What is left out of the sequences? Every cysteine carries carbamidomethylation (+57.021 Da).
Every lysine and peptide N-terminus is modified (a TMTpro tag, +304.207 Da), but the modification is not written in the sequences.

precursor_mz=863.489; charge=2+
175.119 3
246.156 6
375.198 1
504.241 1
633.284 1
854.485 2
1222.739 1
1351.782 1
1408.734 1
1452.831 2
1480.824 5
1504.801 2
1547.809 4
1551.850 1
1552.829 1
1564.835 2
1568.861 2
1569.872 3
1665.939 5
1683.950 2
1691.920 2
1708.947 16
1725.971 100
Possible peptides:
1. ARKEEEEAR [90%]
Molecular formula: C60[13C]14H126N18[15N]4O24
Bond coverage: 5 of 8
Taxon: Python bivittatus
Measured neutral mass: 1724.963 Da
Ions assigned:
175.119 3 y1
246.156 6 y2
375.198 1 y3
504.241 1 y4
633.284 1 y5
854.485 2 precursor-H2O^2+
1222.739 1 b5
1351.782 1 b6
1408.734 1 none
1452.831 2 a7
1480.824 5 b7
1504.801 2 none
1547.809 4 none
1551.850 1 b8
1552.829 1 none
1564.835 2 none
1568.861 2 none
1569.872 3 none
1665.939 5 none
1683.950 2 none
1691.920 2 none
1708.947 16 none
1725.971 100 precursor

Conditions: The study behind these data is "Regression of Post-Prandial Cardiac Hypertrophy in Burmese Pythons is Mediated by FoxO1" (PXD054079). The analysed material came from Python bivittatus. Sample details: material: heart ventricle tissue; mixed: pooled feeding timepoints (TMT multiplex). Proteolytic enzyme: trypsin. MS used: Q Exactive HF-X. Note that fragments of known charge are reported as if singly charged.